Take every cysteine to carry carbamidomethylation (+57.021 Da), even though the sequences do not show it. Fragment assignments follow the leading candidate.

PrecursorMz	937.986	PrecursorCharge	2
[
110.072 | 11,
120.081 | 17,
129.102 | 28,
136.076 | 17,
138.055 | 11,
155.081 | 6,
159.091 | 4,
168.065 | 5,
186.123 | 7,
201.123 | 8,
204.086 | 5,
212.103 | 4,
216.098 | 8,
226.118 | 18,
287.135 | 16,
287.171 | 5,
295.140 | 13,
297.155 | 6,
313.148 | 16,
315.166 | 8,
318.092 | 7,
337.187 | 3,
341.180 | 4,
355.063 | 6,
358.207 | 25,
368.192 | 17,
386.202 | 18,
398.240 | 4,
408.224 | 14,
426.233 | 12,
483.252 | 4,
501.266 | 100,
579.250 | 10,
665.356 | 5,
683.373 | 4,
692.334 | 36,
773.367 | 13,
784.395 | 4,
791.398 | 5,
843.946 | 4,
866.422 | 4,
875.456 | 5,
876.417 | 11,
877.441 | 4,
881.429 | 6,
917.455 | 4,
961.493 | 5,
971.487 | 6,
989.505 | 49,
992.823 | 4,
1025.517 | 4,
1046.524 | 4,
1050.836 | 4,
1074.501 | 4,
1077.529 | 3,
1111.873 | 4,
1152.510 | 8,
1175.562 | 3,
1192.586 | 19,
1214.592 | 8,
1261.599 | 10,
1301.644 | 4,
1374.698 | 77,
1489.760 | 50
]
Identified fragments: y6 = 501.266, y12 = 1192.586, y15 +PTV = 1489.760, b4 = 287.135, b5 +V = 386.202, b6 +P = 483.252, b8 +TV = 683.373, b11 +PHE = 1046.524, b13 +SQ = 1261.599, b14 +I = 1374.698, y11-18 = 1077.529, y12-17 = 1175.562, b2-18 = 155.081, b3-18 = 212.103, b5-18 = 368.192, b8-18 = 665.356, b17-18^2+ = 791.398, a5 = 358.207, internal TV = 201.123, internal SQ = 216.098, internal PGA = 226.118, internal PGAS = 313.148, internal TGGV = 315.166, internal SQIP = 426.233, internal PHESQ = 579.250, internal PHESQI = 692.334, imm H = 110.072
Ranked matches: {"ATGGVPTVPHESQIPGASLG": "90%"}
Molecular formula: C81H131N23O28
Theoretical neutral mass: 1873.9534 Da
Intensity explained: 62%
Bond coverage: 7 of 19
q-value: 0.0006
Protein's organism: Mus musculus
Order taken from the database: A1-G4, T7-V8, P9-E11, S12-Q13, P15-G20

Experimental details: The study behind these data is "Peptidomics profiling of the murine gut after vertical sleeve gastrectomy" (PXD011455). The specimen is from Mus musculus. Sample details: extract: 80% acetonitrile supernatant, HLB solid phase extraction, reduced and alkylated peptides. Was there a digestion step? No, the peptides were measured without protease treatment. Spectra were acquired on Q Exactive.